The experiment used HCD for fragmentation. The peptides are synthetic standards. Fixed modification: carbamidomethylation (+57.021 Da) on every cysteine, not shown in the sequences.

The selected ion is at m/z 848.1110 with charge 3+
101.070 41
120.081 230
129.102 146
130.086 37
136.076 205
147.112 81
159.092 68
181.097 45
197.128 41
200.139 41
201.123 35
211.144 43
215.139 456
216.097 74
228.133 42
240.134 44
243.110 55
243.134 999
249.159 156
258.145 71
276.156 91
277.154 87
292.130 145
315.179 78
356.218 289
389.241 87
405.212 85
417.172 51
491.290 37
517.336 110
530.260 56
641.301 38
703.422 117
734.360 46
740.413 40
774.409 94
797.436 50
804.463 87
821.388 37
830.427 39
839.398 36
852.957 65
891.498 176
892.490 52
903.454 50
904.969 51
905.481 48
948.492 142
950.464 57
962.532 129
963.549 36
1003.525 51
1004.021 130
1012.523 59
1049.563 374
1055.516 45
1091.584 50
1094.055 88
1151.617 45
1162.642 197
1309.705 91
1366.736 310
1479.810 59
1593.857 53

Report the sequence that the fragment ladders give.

A precursor at m/z 848.1110 with charge 3+ means a neutral mass of 2541.311 Da.

y ladder (C-terminus first), start = water + proton (19.018):
y1 147.112: +128.094 = K
y2 276.156: +129.044 = E
y3 389.241: +113.085 = L/I
y4 517.336: +128.095 = K
y5 703.422: +186.086 = W
y6 804.463: +101.041 = T
y7 891.498: +87.035 = S
y8 962.532: +71.034 = A
y9 1049.563: +87.031 = S
y10 1162.642: +113.079 = L/I
y11 1309.705: +147.063 = F
y12 1366.736: +57.031 = G
y13 1479.810: +113.074 = L/I
y14 1593.857: +114.047 = N
Difference between MH+ and the last y ion: 948.46 = an unresolved gap

Starting from a proton (1.007), the b series reads from the N-terminus:
b2 243.134: +242.127 = a gap that could be E + L/I, or K + N
b3 356.218: +113.084 = L/I
b? 734.360: +378.142 = an unresolved gap
b? 821.388: +87.028 = S

Between the cleavages of b 821.388 and y 1593.857, by the precursor mass: 128.08 = Q

Together the steps give <242.127>L<378.142>SQNLGFLSASTWKLEK, with each open stretch written as its mass. Mass does not tell L from I, so L stands for either.

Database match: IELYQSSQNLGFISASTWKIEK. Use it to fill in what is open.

242.127 = IE (calculated 242.127)
378.142 = YQS (calculated 378.154)
Whole peptide: calculated 2541.312 Da, measured 2541.311.

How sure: high
Fragment ions: Imm-Q (101.070); Imm-F (120.081); y(1)-H2O (129.102); y(1)-NH3 (130.086); Imm-Y (136.076); y(1) (147.112); Imm-W (159.092); int. NL-CO (200.139); int. IS (201.123); a(2) (215.139); int. QS (216.097); int. NL (228.133); int. QN (243.110); b(2) (243.134); int. LY-CO (249.159); y(2)-H2O (258.145); y(2) (276.156); int. LY (277.154); int. YQ (292.130); int. WK (315.179); b(3) (356.218); y(3) (389.241); int. LYQ (405.212); int. SSQN (417.172); y(4) (517.336); y(5) (703.422); b(6) (734.360); y(13)++ (740.413); y(14)++ (797.436); y(6) (804.463); b(7) (821.388); y(15)-NH3++ (852.957); y(7) (891.498); y(16)++ (904.969); y(17)++ (948.492); y(8) (962.532); y(18)-H2O++ (1003.525); y(18)-NH3++ (1004.021); y(18)++ (1012.523); y(9) (1049.563); y(19)++ (1094.055); y(10) (1162.642); y(11) (1309.705); y(12) (1366.736); y(13) (1479.810); y(14) (1593.857)